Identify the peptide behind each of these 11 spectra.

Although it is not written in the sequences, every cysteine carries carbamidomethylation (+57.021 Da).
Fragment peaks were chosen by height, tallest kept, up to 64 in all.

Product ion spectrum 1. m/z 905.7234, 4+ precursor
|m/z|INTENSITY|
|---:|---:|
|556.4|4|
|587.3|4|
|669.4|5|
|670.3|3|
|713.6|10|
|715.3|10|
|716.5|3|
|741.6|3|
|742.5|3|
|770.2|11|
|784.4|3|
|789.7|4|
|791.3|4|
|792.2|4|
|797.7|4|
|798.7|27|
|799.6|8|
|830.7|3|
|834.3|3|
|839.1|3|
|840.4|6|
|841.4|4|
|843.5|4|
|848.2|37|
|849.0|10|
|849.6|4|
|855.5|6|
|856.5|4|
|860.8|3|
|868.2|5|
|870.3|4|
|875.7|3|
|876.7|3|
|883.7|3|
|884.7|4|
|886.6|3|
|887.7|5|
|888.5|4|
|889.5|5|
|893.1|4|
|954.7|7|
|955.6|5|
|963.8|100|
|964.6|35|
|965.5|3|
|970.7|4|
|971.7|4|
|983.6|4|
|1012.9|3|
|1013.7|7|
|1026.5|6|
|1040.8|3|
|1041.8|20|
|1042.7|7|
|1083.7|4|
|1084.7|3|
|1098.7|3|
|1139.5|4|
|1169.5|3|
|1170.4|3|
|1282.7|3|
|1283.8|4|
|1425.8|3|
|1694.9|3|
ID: IIDTLIDAGADALELGIPFSDPLADGPTIQNANLR
Conf.: 0.90
Other contenders: nothing close
Modified residues: none; Calculated monoisotopic mass: 3618.8781 Da
Assignments:
963.8	y18++
848.2	b17++
715.3	y6
1013.7	b20++
1026.5	y9
855.5	b8
669.4	b6
556.4	b5
587.3	y5
1083.7	y10
983.6	b10
856.5	b8 iso1
1694.9	b17
784.4	b7
716.5	y6 iso1
1084.7	y10 iso1
1282.7	b13

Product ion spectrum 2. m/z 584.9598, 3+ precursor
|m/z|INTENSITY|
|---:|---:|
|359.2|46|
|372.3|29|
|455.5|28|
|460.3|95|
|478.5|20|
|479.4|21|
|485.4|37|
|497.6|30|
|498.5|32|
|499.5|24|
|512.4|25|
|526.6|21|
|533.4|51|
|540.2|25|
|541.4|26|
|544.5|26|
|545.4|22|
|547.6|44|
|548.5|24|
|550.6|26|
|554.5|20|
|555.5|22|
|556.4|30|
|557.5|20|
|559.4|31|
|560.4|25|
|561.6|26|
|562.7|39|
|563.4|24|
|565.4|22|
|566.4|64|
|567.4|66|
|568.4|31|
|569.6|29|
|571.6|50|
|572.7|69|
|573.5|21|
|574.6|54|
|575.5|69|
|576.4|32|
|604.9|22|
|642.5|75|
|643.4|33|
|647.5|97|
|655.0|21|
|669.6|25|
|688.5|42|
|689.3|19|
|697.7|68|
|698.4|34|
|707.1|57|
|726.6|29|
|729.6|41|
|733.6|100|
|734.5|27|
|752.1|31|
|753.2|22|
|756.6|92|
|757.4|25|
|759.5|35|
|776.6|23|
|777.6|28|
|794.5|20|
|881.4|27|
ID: FGGYAQSGLLAEVTPDK
Conf.: 0.90
Other contenders: nothing close
Modified residues: none; Calculated monoisotopic mass: 1751.8730 Da
Assignments:
647.5	b13++
460.3	y4
533.4	b11++
359.2	y3
688.5	y6
759.5	y7
559.4	y5
881.4	b9
541.4	y5-H2O
565.4	y11++
689.3	y6 iso1

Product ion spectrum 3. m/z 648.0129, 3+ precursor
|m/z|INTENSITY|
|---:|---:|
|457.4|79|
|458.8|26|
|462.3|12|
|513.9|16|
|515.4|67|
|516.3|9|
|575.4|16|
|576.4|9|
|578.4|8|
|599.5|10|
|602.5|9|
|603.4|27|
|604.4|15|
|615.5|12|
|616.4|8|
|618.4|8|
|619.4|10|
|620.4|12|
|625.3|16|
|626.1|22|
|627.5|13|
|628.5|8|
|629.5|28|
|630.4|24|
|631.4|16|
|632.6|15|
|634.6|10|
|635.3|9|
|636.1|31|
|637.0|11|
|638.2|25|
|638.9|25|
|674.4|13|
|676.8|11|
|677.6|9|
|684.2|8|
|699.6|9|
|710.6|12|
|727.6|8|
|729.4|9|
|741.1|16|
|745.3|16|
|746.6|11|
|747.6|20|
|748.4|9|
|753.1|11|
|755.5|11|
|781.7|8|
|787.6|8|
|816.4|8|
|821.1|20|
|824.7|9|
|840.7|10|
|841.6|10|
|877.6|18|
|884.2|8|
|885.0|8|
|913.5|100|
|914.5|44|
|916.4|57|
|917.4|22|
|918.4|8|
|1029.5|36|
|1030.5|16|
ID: M(ox)VENALLEIPAGLIEASR
Conf.: 0.90
Other contenders: nothing close
Modified residues: oxidation on M1; Calculated monoisotopic mass: 1941.0241 Da
Assignments:
913.5	y9
457.4	y9++
515.4	b9++
916.4	b8
914.5	y9 iso1
1029.5	b9
917.4	b8 iso1
513.9	y10++
741.1	b14++
1030.5	b9 iso1
745.3	y7
575.4	y5
674.4	b6
462.3	y4
599.5	b11++
578.4	y11++
684.2	b13++
816.4	y8

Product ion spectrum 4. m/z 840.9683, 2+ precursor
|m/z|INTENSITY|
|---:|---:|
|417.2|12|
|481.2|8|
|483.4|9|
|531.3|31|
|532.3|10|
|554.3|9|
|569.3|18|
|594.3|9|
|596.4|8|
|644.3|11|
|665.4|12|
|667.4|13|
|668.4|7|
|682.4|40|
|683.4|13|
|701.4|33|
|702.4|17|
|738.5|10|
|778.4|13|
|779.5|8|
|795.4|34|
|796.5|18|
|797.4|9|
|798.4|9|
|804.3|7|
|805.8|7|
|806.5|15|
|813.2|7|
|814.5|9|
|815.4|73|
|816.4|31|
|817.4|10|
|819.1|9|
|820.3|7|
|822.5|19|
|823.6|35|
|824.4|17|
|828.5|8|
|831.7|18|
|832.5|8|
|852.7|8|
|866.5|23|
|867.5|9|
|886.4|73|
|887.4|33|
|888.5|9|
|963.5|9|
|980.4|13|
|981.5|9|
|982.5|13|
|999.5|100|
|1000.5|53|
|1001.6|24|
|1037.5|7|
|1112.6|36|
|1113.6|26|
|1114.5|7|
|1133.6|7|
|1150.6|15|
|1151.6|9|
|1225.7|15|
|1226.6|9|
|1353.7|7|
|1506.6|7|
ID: AQGAQLILANGLNLER
Conf.: 0.99
Other contenders: nothing close
Modified residues: none; Calculated monoisotopic mass: 1679.9319 Da
Assignments:
999.5	y9
886.4	y8
815.4	y7
1000.5	y9 iso1
682.4	b7
1112.6	y10
795.4	b8
701.4	y6
887.4	y8 iso1
531.3	y4
816.4	y7 iso1
1113.6	y10 iso1
866.5	b9
569.3	b6
796.5	b8 iso1
702.4	y6 iso1
1225.7	y11
1150.6	b12
982.5	y9-NH3
980.4	b10
778.4	b8-NH3
683.4	b7 iso1
665.4	b7-NH3
417.2	y3
644.3	y5
532.3	y4 iso1
798.4	y7-NH3
963.5	b10-NH3
867.5	b9 iso1
1226.6	y11 iso1
1151.6	b12 iso1
1133.6	b12-NH3
1037.5	b11
1353.7	y12

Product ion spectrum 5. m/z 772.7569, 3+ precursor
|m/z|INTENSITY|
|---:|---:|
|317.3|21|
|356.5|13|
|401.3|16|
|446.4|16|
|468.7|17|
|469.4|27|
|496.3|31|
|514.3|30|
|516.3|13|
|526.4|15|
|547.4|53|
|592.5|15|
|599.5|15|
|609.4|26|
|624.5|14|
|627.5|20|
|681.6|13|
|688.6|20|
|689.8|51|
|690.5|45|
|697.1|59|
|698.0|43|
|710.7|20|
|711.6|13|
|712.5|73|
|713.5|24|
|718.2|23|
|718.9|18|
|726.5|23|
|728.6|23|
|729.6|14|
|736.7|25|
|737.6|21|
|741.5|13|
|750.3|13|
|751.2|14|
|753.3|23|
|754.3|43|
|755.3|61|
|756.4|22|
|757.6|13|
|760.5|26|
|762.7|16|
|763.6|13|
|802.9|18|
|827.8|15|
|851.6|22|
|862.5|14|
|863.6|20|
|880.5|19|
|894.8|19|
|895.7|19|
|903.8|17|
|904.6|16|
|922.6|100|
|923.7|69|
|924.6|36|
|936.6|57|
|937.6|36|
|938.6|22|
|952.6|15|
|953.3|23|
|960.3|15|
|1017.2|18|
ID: AVINAGPGSLGPVNM(ox)PIPVIIDR
Conf.: 0.90
Other contenders: nothing close
Modified residues: oxidation on M15; Calculated monoisotopic mass: 2315.2671 Da
Assignments:
922.6	y8
712.5	y6
923.7	y8 iso1
469.4	b5 or b11++
713.5	y6 iso1
851.6	b18++
880.5	b10
1017.2	y20++
802.9	b17++
960.3	y19++
526.4	b6
862.5	b10-H2O
624.5	b14++
516.3	y4

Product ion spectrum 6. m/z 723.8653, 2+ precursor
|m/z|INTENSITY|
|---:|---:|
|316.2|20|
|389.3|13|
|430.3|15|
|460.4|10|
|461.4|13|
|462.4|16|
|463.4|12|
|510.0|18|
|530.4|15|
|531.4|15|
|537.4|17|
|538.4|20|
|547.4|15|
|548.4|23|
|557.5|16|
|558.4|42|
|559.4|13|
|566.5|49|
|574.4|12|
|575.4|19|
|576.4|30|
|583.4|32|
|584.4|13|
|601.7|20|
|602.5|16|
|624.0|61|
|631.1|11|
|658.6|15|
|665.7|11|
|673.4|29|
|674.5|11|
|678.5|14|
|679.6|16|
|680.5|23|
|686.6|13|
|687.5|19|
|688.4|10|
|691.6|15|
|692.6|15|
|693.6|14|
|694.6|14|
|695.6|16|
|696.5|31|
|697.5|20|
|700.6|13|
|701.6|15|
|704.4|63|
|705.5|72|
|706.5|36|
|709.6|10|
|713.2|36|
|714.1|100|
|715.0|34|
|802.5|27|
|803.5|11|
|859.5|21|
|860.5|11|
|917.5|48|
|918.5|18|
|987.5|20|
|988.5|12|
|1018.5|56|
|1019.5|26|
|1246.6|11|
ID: SLDLTDEDKAAIR
Conf.: 0.90
Other contenders: nothing close
Modified residues: none; Calculated monoisotopic mass: 1445.7362 Da
Assignments:
624.0	y11++
1018.5	y9
566.5	y10++
917.5	y8
558.4	y5
673.4	y6
802.5	y7
1019.5	y9 iso1
680.5	y12++
316.2	b3
918.5	y8 iso1
510.0	y9++
530.4	b5
430.3	y4
559.4	y5 iso1
1246.6	y11
803.5	y7 iso1
674.5	y6 iso1

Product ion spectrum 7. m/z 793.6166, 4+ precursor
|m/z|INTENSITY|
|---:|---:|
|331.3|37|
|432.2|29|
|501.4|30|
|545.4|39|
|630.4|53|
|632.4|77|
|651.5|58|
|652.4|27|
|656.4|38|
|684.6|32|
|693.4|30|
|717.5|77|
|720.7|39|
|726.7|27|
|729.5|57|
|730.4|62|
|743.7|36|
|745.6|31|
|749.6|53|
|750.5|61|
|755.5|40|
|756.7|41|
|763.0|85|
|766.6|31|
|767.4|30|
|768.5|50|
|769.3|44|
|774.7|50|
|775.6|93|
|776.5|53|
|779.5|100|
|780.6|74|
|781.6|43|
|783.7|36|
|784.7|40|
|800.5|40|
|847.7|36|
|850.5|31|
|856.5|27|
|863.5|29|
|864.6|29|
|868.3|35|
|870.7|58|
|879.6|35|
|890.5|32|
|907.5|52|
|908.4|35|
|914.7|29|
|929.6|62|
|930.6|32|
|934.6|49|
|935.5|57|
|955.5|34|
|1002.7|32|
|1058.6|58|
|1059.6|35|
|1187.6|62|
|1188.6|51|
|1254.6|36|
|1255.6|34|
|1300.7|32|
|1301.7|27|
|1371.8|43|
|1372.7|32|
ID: EWLHDSQMDLHDIHIGYSSGAFSLQER
Conf.: 0.99
Other contenders: nothing close
Modified residues: none; Calculated monoisotopic mass: 3170.4516 Da
Assignments:
779.5	y6
632.4	y5
907.5	y8
768.5	b6
545.4	y4
908.4	y8 iso1
879.6	b14++
890.5	y16++
850.5	y7
863.5	y23-H2O+++
432.2	y3
726.7	b18+++

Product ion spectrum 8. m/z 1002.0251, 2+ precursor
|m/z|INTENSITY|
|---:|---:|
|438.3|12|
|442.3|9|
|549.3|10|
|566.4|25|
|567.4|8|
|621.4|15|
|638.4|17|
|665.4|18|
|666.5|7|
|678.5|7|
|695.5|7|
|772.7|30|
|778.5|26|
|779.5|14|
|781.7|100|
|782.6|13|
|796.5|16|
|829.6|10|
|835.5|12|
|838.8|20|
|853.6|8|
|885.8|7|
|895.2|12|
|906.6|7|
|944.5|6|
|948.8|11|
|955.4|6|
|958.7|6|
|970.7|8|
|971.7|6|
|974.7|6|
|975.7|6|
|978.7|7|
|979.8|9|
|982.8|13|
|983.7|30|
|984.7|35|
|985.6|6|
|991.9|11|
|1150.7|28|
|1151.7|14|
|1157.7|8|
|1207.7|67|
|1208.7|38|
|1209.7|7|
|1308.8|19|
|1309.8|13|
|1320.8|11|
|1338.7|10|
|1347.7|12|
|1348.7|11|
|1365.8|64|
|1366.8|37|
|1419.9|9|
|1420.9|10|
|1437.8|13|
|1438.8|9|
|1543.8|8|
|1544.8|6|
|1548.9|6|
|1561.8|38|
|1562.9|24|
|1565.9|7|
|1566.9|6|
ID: VDLNPVGTGPFQLVQYQK
Conf.: 0.99
Other contenders: nothing close
Modified residues: none; Calculated monoisotopic mass: 2002.0524 Da
Assignments:
781.7	y14++
1207.7	y10
1365.8	y12
1208.7	y10 iso1
1561.8	y14
1366.8	y12 iso1
772.7	y14-H2O++
1150.7	y9
778.5	y6 or b8-H2O
566.4	y4
1562.9	y14 iso1
838.8	y15++
1308.8	y11
665.4	y5
638.4	b6
796.5	b8
621.4	b6-NH3
1151.7	y9 iso1
1309.8	y11 iso1
1437.8	b14
1347.7	y12-H2O
895.2	y16++
438.3	y3
835.5	b9-H2O
1320.8	b13-H2O
1338.7	b13
1420.9	b14-NH3
549.3	y4-NH3
829.6	y15-H2O++
442.3	b4
1438.8	b14 iso1
567.4	y4 iso1
853.6	b9
1543.8	y14-H2O
1565.9	b15
695.5	b7
666.5	y5 iso1
906.6	y7
678.5	b7-NH3
1548.9	b15-NH3
1544.8	y14-H2O iso1
1566.9	b15 iso1

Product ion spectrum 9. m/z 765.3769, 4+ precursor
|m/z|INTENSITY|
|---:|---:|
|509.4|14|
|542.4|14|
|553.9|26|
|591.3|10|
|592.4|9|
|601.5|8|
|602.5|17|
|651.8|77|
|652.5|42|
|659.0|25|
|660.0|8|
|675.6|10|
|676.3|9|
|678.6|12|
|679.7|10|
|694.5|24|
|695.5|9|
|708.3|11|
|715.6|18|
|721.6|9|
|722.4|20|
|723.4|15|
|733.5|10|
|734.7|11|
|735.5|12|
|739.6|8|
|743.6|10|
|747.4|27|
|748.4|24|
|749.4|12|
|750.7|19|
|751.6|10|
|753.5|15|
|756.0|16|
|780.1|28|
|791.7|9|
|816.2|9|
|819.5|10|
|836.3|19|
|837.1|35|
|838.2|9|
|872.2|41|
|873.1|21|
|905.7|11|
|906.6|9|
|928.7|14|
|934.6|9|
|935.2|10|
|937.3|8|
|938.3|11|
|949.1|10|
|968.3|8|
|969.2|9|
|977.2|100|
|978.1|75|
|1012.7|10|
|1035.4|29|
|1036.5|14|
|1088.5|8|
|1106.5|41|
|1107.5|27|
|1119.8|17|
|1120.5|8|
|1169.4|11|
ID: FPAIIYGGSEAPIAIELDHDQVMNMQAK
Conf.: 0.99
Other contenders: nothing close
Modified residues: none; Calculated monoisotopic mass: 3057.4940 Da
Assignments:
977.2	y17++
651.8	y17+++
872.2	b17++ or y15++
1106.5	b11
1035.4	b10
1107.5	b11 iso1
694.5	b14++
722.4	y6
836.3	y14++
1119.8	b21++
1036.5	b10 iso1
542.4	b5
928.7	y16++
591.3	y5
819.5	b8
1012.7	y18++
1120.5	y20++

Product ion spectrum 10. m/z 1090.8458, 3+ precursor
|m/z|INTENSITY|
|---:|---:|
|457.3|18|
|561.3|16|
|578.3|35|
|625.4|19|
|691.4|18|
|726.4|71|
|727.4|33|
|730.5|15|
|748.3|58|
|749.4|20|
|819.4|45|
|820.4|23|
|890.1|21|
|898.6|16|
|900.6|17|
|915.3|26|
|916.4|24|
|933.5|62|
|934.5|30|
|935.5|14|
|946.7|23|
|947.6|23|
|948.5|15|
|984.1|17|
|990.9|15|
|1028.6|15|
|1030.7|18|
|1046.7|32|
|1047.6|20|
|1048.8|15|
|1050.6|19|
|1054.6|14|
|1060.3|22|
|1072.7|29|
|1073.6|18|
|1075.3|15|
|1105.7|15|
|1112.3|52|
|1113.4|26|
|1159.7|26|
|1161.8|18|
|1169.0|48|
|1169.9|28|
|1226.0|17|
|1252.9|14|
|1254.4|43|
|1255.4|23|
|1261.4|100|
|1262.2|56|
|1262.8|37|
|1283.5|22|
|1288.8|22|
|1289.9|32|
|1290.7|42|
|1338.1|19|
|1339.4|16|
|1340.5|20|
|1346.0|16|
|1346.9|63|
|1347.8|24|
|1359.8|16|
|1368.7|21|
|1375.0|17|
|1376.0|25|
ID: AAGEQLATPQVTAEDASASLAELLNAGLGGSDNE
Conf.: 0.90
Other contenders: nothing close
Modified residues: none; Calculated monoisotopic mass: 3269.5535 Da
Assignments:
933.5	y10
748.3	y8
819.4	y9
1290.7	b27++
578.3	y6
1046.7	y11
934.5	y10 iso1
1159.7	y12
1376.0	b29++
947.6	b20-H2O++
820.4	y9 iso1
1288.8	y13
1047.6	y11 iso1
749.4	y8 iso1
457.3	b5
691.4	y7
561.3	y6-NH3
1359.8	y14
1028.6	y11-H2O

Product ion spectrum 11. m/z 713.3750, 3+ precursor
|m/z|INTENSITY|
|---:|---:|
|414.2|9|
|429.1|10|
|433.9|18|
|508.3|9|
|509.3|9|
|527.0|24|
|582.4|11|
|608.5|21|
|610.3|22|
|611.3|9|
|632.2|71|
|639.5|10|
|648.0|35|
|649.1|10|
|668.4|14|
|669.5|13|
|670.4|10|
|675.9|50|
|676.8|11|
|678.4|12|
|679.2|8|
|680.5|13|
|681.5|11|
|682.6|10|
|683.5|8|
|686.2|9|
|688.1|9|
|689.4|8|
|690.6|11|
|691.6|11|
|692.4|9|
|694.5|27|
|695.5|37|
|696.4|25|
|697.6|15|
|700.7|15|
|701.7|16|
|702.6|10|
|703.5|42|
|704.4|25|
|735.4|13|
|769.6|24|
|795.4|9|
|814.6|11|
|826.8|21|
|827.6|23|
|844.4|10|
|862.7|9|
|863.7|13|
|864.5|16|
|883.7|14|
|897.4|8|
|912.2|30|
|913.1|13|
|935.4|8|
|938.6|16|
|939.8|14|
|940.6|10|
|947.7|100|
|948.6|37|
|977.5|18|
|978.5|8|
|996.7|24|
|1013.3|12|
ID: IMAGLDKDIEGEARPQPGIK
Conf.: 0.99
Other contenders: nothing close
Modified residues: none; Calculated monoisotopic mass: 2137.1201 Da
Assignments:
947.7	y18++
632.2	y18+++
675.9	y19+++
648.0	y12++
996.7	b19++
527.0	y10++
769.6	y14++
883.7	y16++
1013.3	y19++
844.4	b8
639.5	y6
414.2	y4
795.4	y7

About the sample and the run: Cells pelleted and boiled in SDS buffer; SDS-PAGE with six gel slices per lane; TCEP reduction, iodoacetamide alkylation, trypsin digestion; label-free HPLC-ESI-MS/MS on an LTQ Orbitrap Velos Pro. enzyme=trypsin. Instrument | LTQ Orbitrap Velos. The fragment scans are low resolution (about ±0.5 m/z).